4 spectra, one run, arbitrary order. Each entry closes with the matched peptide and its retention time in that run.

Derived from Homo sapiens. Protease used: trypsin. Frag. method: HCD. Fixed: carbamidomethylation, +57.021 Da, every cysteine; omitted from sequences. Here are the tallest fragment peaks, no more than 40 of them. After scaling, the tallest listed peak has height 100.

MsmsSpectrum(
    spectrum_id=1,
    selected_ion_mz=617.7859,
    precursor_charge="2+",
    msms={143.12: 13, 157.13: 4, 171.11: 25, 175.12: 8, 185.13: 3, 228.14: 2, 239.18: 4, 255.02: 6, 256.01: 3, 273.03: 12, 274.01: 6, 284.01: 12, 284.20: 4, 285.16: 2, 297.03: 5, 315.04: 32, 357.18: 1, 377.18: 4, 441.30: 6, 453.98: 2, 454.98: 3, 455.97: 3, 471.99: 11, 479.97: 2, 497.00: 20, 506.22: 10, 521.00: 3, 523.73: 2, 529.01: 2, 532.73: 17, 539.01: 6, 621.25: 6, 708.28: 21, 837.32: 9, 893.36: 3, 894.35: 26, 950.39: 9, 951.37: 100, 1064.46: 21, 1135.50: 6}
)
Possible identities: {"VAIGGQ[+0.9840]SDESDR": 0.99}
Assignments:
143.12 a2
157.13 int AI-28
171.11 b2
175.12 y1
185.13 int AI
228.14 int IGG
284.20 b3
357.18 int IGGQ[+0.9840]
377.18 y3
506.22 y4
523.73 y10-18^2
532.73 y10^2
621.25 y5
708.28 y6
837.32 y7
894.35 y8
951.37 y9
1064.46 y10
1135.50 y11
Eluted at 23.5 min

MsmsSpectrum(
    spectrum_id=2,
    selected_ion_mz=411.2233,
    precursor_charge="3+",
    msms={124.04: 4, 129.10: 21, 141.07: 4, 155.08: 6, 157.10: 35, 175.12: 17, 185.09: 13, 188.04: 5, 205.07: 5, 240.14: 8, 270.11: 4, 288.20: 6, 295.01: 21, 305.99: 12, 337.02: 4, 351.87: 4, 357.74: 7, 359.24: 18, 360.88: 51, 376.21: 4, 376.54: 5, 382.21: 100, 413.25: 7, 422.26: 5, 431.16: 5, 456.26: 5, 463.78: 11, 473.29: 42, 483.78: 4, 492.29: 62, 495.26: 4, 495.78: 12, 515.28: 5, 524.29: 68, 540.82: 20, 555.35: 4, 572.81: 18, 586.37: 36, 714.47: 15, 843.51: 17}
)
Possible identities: {"SPGM[+15.9949]EKLNALR": 0.99}
Assignments:
155.08 int PG
157.10 a2
175.12 y1
185.09 b2
205.07 int GM[+15.9949]
288.20 y2
357.74 y6^2
359.24 y3
382.21 y10^3
413.25 y7-18^2
422.26 y7^2
431.16 int PGM[+15.9949]E
456.26 y4-17
463.78 y8-64^2
473.29 y4
492.29 y9-64^2
495.78 y8^2
515.28 y9-18^2
524.29 y9^2
540.82 y10-64^2
572.81 y10^2
586.37 y5
714.47 y6
843.51 y7
Eluted at 26.7 min

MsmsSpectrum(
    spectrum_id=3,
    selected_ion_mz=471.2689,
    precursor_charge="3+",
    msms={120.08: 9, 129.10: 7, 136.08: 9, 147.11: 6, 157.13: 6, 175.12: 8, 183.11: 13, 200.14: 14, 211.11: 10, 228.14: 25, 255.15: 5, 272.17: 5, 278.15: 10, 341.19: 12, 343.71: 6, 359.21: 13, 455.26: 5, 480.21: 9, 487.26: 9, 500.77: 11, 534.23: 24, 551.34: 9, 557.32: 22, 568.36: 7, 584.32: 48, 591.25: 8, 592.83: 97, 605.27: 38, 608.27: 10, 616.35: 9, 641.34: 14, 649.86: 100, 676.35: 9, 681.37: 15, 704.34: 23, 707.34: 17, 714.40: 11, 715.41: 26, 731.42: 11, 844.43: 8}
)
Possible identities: {"LNALRYPPQSPR": 0.99}
Assignments:
136.08 Y immonium
175.12 y1
200.14 a2
211.11 b2-17
228.14 b2
255.15 y2-17
272.17 y2
341.19 y6^2
359.21 y3
500.77 y8^2
551.34 b5-17
557.32 y9^2
568.36 b5
584.32 y5
592.83 y10^2
641.34 y11-17^2
649.86 y11^2
681.37 y6
714.40 b6-17
731.42 b6
844.43 y7
Eluted at 30.7 min

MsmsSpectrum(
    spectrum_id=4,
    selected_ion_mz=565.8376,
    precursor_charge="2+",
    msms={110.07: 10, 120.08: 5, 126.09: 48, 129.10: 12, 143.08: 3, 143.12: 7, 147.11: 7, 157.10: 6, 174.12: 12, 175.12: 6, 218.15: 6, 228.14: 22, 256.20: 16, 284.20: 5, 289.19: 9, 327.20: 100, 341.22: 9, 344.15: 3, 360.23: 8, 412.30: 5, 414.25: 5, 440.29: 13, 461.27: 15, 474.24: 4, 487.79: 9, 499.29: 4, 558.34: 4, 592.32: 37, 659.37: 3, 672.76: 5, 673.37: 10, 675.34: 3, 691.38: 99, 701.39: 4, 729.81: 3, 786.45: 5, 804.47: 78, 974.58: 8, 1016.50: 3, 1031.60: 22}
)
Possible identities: {"VGK[+42.0106]IVMTAAAK": 0.99}
Assignments:
126.09 K(ac)-17 immonium
129.10 a2
143.08 int AA
143.12 K(ac) immonium
147.11 y1
157.10 b2
218.15 y2
228.14 int GK[+42.0106]
256.20 int K[+42.0106]I-28
284.20 int K[+42.0106]I
289.19 y3
327.20 b3
341.22 int GK[+42.0106]I
360.23 y4
412.30 a4
440.29 b4
461.27 y5
487.79 y9^2
592.32 y6
673.37 y7-18
691.38 y7
786.45 y8-18
804.47 y8
974.58 y9
1031.60 y10
Eluted at 33.8 min